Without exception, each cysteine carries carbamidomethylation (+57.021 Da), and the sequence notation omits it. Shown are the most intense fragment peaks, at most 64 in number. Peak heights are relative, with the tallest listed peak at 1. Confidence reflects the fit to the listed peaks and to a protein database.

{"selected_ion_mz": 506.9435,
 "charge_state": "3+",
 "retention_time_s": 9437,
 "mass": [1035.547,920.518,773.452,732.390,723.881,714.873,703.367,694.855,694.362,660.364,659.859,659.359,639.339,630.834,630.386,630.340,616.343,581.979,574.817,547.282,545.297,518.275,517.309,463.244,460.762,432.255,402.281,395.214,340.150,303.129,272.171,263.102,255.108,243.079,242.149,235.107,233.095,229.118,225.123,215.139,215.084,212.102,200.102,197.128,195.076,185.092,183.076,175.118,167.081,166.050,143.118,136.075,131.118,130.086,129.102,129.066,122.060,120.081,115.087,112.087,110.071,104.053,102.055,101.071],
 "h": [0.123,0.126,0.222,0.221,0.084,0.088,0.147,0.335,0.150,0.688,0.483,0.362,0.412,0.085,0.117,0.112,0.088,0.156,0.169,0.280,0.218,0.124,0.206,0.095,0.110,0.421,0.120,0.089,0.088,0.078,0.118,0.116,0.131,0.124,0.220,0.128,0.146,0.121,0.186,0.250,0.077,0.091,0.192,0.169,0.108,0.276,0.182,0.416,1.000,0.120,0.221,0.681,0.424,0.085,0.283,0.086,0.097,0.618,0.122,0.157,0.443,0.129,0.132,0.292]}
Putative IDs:
* LQELDFLLDKER, confident, 99%
Modified residues: none
Intensity explained: 38%
Cleavages seen: 10 of 11
Protein: MFS domain-containing protein (Bm59, A0A4E9FF08)
Position in protein: 269-280
Organism: Brugia malayi
Observed mass: 1517.809 Da
Order not fixed by the main ion series: K10-E11
Peak annotations: 175.118: y1 | 432.255: y3 | 547.282: y4 | 660.364: y5 | 773.452: y6 | 920.518: y7 | 460.762: y7++ | 1035.547: y8 | 518.275: y8++ | 574.817: y9++ | 639.339: y10++ | 703.367: y11++ | 242.149: b2 | 694.362: y11-H2O++ | 694.855: y11-NH3++ | 225.123: b2-NH3 | 101.071: imm(Q) | 102.055: imm(E) | 112.087: imm(R-NH3) | 120.081: imm(F)

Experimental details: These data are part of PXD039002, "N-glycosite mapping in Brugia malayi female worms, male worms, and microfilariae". Sample species: Brugia malayi. Sample details: material: whole worms; time: adult male; treatment: PNGase F deglycosylation in 18O water; extract: total tryptic peptides (no enrichment). The proteins had been digested by trypsin. Acquisition was done on Q Exactive.